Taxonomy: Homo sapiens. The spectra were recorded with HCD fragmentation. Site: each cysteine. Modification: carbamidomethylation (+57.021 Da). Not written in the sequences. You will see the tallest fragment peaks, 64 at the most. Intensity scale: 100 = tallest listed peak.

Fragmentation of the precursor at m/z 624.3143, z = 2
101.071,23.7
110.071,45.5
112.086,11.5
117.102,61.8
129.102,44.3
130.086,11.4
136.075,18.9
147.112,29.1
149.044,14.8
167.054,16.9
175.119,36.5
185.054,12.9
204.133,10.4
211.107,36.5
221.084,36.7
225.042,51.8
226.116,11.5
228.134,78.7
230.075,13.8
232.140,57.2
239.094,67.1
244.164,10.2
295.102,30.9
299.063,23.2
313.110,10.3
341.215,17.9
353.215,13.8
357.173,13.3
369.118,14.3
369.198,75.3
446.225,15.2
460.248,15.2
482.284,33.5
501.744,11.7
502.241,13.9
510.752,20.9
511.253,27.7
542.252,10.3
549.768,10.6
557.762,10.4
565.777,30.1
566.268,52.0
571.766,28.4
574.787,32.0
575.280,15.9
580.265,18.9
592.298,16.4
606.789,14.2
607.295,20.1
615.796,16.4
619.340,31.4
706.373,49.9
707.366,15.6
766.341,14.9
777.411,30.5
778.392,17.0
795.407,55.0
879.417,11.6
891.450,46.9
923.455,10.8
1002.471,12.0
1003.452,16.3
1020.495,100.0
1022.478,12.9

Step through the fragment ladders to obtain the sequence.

With m/z 624.3143 and charge 2+, the precursor has a neutral mass of 1246.614 Da.

Here is the y series, read from the C-terminus and starting from water plus a proton (19.018):
y1 175.119: +156.101 = R
y2 232.140: +57.021 = G
y3 369.198: +137.058 = H
y4 482.284: +113.086 = L/I
y5 619.340: +137.056 = H
y6 706.373: +87.033 = S
y7 777.411: +71.038 = A
y8 891.450: +114.039 = N
y9 1020.495: +129.045 = E
Subtract the last y ion from the whole peptide (MH+): 227.13 = a gap that fits A + R, or L/I + N, or Q + V (order open)

Beginning at a proton (1.007), read the b ions from the N-terminus:
b2 228.134: +227.127 = a gap that fits A + R, or L/I + N, or Q + V (order open)
b3 357.173: +129.039 = E
b5 542.252: +185.079 = a gap that fits A + N, or G + Q (order open)
b7 766.341: +224.089 = a gap that fits H + S (order open)
b8 879.417: +113.076 = L/I
Gap from the last b ion to MH+ - H2O: 350.19 = a gap (residues unknown)

What the steps support is (227.127 Da)ENASHLHGR; they leave the rest open. Any L could be I.

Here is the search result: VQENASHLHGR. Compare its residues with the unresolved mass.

The gap of 227.127 is VQ, calculated 227.127.
Peptide mass: 1246.617 Da (calculated).

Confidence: 0.99
Ions assigned:
* 175.119 = y1
* 232.140 = y2
* 369.198 = y3
* 482.284 = y4
* 619.340 = y5
* 706.373 = y6
* 777.411 = y7
* 891.450 = y8
* 446.225 = y8(2+)
* 1020.495 = y9
* 510.752 = y9(2+)
* 574.787 = y10(2+)
* 228.134 = b2
* 357.173 = b3
* 542.252 = b5
* 766.341 = b7
* 879.417 = b8
* 1002.471 = y9-H2O
* 501.744 = y9-H2O(2+)
* 502.241 = y9-NH3(2+)
* 565.777 = y10-H2O(2+)
* 566.268 = y10-NH3(2+)
* 211.107 = b2-NH3
* 615.796 = p-NH3(2+)
* 101.071 = Q immonium
* 110.071 = H immonium
* 112.086 = R-NH3 immonium